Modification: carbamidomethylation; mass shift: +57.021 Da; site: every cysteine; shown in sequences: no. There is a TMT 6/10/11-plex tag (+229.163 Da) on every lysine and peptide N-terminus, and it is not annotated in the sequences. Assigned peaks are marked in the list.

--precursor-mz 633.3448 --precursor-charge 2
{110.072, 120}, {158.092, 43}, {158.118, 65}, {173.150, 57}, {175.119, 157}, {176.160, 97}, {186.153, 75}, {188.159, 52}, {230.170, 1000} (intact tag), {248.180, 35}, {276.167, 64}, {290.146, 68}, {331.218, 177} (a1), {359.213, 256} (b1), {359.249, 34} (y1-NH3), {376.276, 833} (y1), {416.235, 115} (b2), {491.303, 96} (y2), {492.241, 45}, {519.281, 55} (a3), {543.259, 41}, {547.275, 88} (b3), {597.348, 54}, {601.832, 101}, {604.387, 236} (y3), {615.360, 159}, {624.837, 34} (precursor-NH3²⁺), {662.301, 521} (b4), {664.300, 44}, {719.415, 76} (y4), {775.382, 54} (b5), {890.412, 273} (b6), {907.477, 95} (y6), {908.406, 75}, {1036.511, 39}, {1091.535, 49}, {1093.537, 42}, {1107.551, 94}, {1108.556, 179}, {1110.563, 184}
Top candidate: EGMDLDK - 99%
PTMs: only the fixed ones | Elemental formula: C48[13C]8H94N10[15N]2O18S | Theoretical neutral mass: 1264.6739 Da | Precursor mass error: +0.9 ppm | Matched intensity: 67% | Bonds covered: 6 of 6 | Taxon: Mus musculus | Residues whose order the peaks leave open: none

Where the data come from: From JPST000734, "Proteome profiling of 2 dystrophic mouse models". This one is from Mus musculus. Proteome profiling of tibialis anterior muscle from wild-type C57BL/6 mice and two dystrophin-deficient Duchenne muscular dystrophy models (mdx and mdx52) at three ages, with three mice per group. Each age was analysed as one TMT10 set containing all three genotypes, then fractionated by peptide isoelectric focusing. The protease here was trypsin. Instrument: Q Exactive (fragmentation by HCD).